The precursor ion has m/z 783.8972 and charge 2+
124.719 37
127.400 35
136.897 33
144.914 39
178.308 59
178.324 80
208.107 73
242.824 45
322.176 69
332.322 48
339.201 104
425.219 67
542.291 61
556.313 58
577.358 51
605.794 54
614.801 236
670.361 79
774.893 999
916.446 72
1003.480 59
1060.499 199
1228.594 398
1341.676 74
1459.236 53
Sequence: QPLPAGSYQTVSYR
Conf.: probable, 90%
Elemental formula: C70H107N19O22; Calculated mass: 1565.7838 Da; Cleavages seen: 6 of 13; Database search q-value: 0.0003; Neutral mass: 1565.780 Da
Peak annotations:
124.719 37 ?
127.400 35 ?
136.897 33 ?
144.914 39 ?
178.308 59 ?
178.324 80 ?
208.107 73 b2-H2O
242.824 45 ?
322.176 69 b3-NH3
332.322 48 ?
339.201 104 b3
425.219 67 y3
542.291 61 ?
556.313 58 ?
577.358 51 ?
605.794 54 y11-H2O++
614.801 236 y11++
670.361 79 ?
774.893 999 precursor-H2O++
916.446 72 y7
1003.480 59 y8
1060.499 199 y9
1228.594 398 y11
1341.676 74 y12
1459.236 53 ?

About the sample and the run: Species in the dataset: Yarrowia lipolytica and Rhodotorula toruloides. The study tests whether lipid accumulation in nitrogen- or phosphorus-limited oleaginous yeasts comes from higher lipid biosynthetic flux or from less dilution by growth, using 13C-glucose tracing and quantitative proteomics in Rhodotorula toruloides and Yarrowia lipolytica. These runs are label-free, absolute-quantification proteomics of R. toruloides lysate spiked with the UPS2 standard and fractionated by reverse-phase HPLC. Conditions of this sample: strain: IFO0880; material: cells; method: label-free data-dependent acquisition, Orbitrap Fusion Lumos. Protease used: trypsin. Fragmentation was done with HCD.